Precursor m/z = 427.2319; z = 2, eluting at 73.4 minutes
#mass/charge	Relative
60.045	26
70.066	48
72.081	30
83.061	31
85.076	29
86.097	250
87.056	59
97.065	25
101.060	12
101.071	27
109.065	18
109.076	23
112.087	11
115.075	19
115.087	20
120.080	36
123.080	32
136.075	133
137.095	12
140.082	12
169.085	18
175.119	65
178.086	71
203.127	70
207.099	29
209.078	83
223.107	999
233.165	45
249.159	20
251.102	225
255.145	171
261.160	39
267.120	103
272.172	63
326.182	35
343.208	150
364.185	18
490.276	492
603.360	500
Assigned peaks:
175.119: y1
272.172: y2
343.208: y3
490.276: y4
603.360: y5
251.102: b2
364.185: b3
255.145: y2-NH3
326.182: y3-NH3
60.045: a1
223.107: a2
233.165: int. LF-CO
261.160: int. LF
70.066: imm P
86.097: imm L/I
112.087: imm R-NH3
120.080: imm F
136.075: imm Y
Proposed sequence: SYLFAPR, probability 99%
Modified residues: none
Monoisotopic mass: 852.4494 Da
Precursor error: -0.2 ppm
Matched intensity: 82%
Backbone bonds with an ion: 5 of 6
Protein match: Xaa-Pro dipeptidase (CHLRE_07g342920v5, A0A2K3DKJ4)
Protein positions: 105-111
Precursor neutral mass: 852.449 Da
Stretches of unproven order: S1-Y2

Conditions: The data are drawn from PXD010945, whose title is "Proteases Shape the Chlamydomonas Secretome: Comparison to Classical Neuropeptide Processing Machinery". organism=Chlamydomonas reinhardtii. The sample: material: soluble secretome of mating gametes; extract: SDS-PAGE gel slice, tryptic digest. Digestion protease: trypsin. The instrument used was Orbitrap Fusion.